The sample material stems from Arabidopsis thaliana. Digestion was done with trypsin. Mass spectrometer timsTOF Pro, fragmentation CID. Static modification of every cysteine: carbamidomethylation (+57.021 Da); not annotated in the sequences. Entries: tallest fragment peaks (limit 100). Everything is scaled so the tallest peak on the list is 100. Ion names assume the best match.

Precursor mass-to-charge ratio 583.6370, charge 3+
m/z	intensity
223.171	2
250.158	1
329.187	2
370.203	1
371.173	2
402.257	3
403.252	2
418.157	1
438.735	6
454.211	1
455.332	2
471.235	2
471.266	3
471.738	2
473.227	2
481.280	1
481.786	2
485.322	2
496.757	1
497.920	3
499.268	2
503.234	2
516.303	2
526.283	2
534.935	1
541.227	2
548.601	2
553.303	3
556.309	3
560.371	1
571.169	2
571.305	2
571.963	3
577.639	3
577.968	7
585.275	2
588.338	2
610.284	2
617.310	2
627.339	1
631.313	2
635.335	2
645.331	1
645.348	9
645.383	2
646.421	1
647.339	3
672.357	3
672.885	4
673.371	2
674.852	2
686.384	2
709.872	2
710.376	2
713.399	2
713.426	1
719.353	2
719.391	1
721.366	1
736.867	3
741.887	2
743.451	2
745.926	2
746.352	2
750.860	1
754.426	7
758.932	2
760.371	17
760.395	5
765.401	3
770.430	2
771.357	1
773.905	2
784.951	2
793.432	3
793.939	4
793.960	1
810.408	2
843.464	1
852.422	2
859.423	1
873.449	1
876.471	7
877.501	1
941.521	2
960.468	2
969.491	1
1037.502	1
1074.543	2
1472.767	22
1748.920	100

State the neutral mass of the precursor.
1747.889 Da = 3 × (m/z − 1.00728).

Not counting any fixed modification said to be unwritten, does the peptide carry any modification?
No modifications to list.

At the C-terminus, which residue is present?
Arginine, R.

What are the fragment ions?
y5 645.331, y6 +D 760.371, y7 +I 873.449, y11++ 672.357, y12 +E 1472.767, y12++ 736.867, y13++ +I 793.432, b7 876.471, b7++ 438.735, b10++ +IDE 617.310, y4-NH3 499.268, b7-NH3 859.423, prec-H2O+++ 577.639, prec-NH3+++ 577.968, y13++ 13C 793.939

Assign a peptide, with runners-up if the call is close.
YIERGEKIDENVQR 0.99

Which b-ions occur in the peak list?
b7 and b10.